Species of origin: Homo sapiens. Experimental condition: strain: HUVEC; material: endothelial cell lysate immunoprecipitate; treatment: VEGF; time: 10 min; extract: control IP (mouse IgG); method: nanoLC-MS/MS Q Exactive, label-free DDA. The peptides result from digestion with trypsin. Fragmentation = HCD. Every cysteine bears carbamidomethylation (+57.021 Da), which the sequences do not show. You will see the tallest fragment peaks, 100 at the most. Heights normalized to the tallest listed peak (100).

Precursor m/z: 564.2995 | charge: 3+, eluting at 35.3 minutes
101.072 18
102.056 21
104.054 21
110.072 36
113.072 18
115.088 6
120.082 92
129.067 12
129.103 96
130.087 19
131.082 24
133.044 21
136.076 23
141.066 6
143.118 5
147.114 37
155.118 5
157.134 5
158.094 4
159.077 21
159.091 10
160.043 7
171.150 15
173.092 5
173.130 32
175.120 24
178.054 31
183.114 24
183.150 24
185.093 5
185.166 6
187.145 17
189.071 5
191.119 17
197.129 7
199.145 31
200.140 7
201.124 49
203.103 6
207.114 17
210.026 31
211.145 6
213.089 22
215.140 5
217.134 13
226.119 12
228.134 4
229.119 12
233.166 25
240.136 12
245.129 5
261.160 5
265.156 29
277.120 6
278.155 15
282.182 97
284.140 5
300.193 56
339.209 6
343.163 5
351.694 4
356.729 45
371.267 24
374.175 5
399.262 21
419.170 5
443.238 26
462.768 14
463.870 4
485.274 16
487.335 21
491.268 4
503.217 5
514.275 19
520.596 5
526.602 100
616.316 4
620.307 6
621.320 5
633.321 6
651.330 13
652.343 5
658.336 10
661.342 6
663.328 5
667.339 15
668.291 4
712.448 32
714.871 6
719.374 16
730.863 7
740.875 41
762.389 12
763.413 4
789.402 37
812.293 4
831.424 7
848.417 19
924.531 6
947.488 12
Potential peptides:
1. LPFEEKVEVENVMK 99%
Error: +7.0 ppm
Share of listed intensity explained: 34%
Taxon: Homo sapiens
Observed mass: 1689.877 Da
Residues the ladder does not order: E4-K6, N11-V12
Fragment matches: y13+++ (526.602); y1-H2O (129.103); imm. F (120.082); y12++ (740.875); y1 (147.114); y13++ (789.402); a2 (183.150); imm. M (104.054); imm. E (102.056); y7 (848.417); y1-NH3 (130.087); y6 (719.374); y2 (278.155); y11++ (667.339); y8 (947.488); y11-H2O++ (658.336); y5 (620.307); b2 (211.145); internal PFE (374.175); internal VEN (343.163); internal PFEE (503.217); y4 (491.268)